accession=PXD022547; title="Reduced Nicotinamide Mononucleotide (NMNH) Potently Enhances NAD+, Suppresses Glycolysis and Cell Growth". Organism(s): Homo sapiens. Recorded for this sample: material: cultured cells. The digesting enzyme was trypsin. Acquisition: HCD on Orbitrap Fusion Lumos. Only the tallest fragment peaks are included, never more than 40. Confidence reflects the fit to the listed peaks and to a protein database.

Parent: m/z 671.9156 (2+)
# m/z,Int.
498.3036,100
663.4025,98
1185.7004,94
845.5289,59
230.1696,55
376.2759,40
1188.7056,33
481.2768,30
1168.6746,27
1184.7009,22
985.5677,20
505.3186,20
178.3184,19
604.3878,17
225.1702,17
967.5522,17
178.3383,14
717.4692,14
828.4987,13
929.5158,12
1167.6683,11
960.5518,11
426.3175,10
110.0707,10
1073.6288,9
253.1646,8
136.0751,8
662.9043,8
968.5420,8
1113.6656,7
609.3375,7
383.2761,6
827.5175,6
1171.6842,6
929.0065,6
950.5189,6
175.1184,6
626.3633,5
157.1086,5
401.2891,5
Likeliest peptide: RLLDQIVEK(tmt)
Conf.: 99%
Modifications: a TMT 6/10/11-plex tag on K9
Molecular formula: C57[13C]4H108N15[15N]O17
Theoretical neutral mass: 1341.8183 Da
Precursor error: -1.2 ppm
Intensity explained: 60%
Backbone bonds with an ion: 7 of 8
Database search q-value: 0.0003
Protein match: Far upstream element-binding protein 1 (FUBP1, Q96AE4)
Protein positions: 162-170
Organism: Homo sapiens
Neutral mass: 1341.817 Da
Peak annotations:
230.1696 → whole tag
253.1646 → b2-NH3
376.2759 → y1
383.2761 → b3
481.2768 → b4-NH3
498.3036 → b4
505.3186 → y2
604.3878 → y3
609.3375 → b5-NH3
626.3633 → b5
662.9043 → parent-H2O++
663.4025 → parent-NH3++
717.4692 → y4
827.5175 → y5-H2O
828.4987 → y5-NH3
845.5289 → y5
960.5518 → y6
967.5522 → b8
1073.6288 → y7